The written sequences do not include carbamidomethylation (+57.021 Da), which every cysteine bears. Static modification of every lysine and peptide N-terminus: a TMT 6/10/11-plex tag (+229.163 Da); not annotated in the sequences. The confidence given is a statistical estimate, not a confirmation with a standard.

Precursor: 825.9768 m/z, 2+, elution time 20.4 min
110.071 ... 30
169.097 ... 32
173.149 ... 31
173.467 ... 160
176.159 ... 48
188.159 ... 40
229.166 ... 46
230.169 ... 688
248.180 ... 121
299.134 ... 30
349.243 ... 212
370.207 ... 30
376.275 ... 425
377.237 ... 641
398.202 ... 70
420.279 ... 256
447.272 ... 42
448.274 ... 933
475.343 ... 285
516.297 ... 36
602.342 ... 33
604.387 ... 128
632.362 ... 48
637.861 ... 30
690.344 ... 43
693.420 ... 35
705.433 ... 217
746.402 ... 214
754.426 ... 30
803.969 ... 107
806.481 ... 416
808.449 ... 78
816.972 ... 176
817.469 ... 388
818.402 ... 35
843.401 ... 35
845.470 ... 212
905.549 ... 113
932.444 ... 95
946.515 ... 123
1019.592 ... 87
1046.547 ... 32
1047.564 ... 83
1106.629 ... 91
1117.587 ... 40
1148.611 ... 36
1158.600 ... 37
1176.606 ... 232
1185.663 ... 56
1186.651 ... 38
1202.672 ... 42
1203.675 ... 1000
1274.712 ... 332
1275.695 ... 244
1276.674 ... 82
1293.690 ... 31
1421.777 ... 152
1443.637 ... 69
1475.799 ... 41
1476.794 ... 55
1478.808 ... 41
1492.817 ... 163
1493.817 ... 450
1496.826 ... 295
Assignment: FAPSNVTTEVK
Estimated confidence: secure, 99%
Not ruled out: n/a
Modifications: only the fixed ones
Chemical formula: C69[13C]8H125N15[15N]2O22
Monoisotopic mass: 1649.9394 Da
Backbone bonds with an ion: 10 of 10
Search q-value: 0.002
Source protein: Elongation factor 1-alpha (CTHT_0012210, G0S136)
Protein's organism: Chaetomium thermophilum
Specificity: one end was not made by the enzyme
Residues whose order the peaks leave open: none
Peak identities:
mz,ion
169.097,AP internal
230.169,tag ion
299.134,PSN internal
349.243,a1
376.275,y1
377.237,b1
398.202,PSNV internal
420.279,a2
448.274,b2
475.343,y2
602.342,y9++
604.387,y3
632.362,b4
637.861,y10++
705.433,y4
746.402,b5
806.481,y5
816.972,precursor-H2O++
817.469,precursor-NH3++
845.470,b6
905.549,y6
946.515,b7
1019.592,y7
1047.564,b8
1106.629,y8
1148.611,a9
1158.600,b9-H2O
1176.606,b9
1185.663,y9-H2O
1186.651,y9-NH3
1203.675,y9
1274.712,y10

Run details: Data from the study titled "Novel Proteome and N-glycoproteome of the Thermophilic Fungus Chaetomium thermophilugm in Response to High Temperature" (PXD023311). Organism(s): Thermochaetoides thermophila. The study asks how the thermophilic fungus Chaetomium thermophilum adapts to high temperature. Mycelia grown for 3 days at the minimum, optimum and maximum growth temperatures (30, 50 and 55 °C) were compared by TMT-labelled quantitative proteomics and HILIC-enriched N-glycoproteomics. Proteins were cut into peptides with trypsin. The measurements used Q Exactive Plus as the mass spectrometer and HCD for fragmentation.